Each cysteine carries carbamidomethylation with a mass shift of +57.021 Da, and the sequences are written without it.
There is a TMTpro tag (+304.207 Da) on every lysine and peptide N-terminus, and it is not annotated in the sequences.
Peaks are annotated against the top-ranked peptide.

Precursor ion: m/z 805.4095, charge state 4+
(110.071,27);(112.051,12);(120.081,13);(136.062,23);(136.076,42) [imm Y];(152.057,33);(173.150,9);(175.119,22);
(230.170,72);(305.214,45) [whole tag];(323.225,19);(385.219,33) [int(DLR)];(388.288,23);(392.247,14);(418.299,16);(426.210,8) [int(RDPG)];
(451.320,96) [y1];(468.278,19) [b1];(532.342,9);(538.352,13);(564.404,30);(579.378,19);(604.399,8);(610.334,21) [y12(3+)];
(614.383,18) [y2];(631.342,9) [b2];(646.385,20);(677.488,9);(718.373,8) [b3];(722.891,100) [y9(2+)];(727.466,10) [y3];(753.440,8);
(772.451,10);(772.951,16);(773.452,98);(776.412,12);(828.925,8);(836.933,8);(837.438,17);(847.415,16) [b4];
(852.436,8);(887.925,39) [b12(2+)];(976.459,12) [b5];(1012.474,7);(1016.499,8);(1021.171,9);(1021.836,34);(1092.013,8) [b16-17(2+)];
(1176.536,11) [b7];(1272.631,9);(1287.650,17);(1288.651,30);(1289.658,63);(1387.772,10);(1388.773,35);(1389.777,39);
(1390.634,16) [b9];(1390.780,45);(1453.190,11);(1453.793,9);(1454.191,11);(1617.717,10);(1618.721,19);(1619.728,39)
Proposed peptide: YYSEEAEVDLRDPGRDYELYK, 99%
Elemental formula: C132[13C]14H218N30[15N]4O47; Calculated mass: 3217.6065 Da; Mass error: +0.8 ppm; Backbone bonds with an ion: 11 of 20; Protein match: THO complex subunit 5 (THOC5, Q13769)

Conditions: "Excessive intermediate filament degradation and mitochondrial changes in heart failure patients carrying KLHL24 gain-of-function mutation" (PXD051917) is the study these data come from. The sample analysed here came from Homo sapiens. Cleaved with trypsin. Instrument = Orbitrap Exploris 480; fragmentation = HCD.